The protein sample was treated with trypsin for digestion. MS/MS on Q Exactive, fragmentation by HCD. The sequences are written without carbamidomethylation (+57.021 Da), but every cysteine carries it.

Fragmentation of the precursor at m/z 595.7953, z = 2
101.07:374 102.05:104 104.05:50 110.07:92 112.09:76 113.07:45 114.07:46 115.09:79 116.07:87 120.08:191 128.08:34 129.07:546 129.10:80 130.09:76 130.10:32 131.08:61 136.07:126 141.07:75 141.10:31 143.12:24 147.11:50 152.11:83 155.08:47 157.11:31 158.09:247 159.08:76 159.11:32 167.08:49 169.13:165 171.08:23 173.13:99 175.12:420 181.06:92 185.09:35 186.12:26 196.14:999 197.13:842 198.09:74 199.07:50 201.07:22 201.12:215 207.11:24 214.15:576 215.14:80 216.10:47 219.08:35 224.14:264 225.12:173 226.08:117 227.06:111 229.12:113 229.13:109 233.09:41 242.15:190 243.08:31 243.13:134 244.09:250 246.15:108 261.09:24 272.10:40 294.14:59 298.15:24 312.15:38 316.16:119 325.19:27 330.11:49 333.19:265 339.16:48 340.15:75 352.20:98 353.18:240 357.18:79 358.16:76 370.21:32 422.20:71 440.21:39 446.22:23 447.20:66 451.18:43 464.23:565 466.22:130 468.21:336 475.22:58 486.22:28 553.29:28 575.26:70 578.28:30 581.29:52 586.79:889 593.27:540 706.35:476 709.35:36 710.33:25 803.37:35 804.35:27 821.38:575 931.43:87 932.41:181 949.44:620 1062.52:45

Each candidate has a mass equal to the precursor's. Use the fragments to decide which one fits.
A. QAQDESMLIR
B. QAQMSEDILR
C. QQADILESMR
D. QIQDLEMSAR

Chosen: D (QIQDLEMSAR). How many b and y ions does each candidate match? 2 for A, 2 for B, 2 for C and 12 for D.

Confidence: near certain, 99%
Ion assignments: a1 at 101.07, imm(E) at 102.05, imm(M) at 104.05, imm(R-17) at 112.09, int. SA-28 at 131.08, int. SA-18 at 141.07, y1-18 at 157.11, y1-17 at 158.09, int. SA at 159.08, y1 at 175.12, int. MS-18 at 201.07, int. DL-28 at 201.12, a2 at 214.15, int. LE-28 at 215.14, int. QD-28 at 216.10, int. MS at 219.08, b2-18 at 224.14, b2-17 at 225.12, int. DL at 229.12, y2-17 at 229.13, int. EM-28 at 233.09, b2 at 242.15, int. EM-18 at 243.08, int. LE at 243.13, int. QD at 244.09, y2 at 246.15, int. EM at 261.09, y3-17 at 316.16, y3 at 333.19, int. DLE-18 at 340.15, b3-18 at 352.20, b3-17 at 353.18, int. IQD at 357.18, int. DLE at 358.16, b3 at 370.21, y4-18 at 446.22, y4-17 at 447.20, y4 at 464.23, y8-18^2 at 466.22, b4-17 at 468.21, y8^2 at 475.22, int. QDLE at 486.22, y5-18 at 575.26, b5-17 at 581.29, parent-18^2 at 586.79, y5 at 593.27, y6 at 706.35, b6-18 at 709.35, b6-17 at 710.33, y7-18 at 803.37, y7-17 at 804.35, y7 at 821.38, y8-18 at 931.43, y8-17 at 932.41, y8 at 949.44, y9 at 1062.52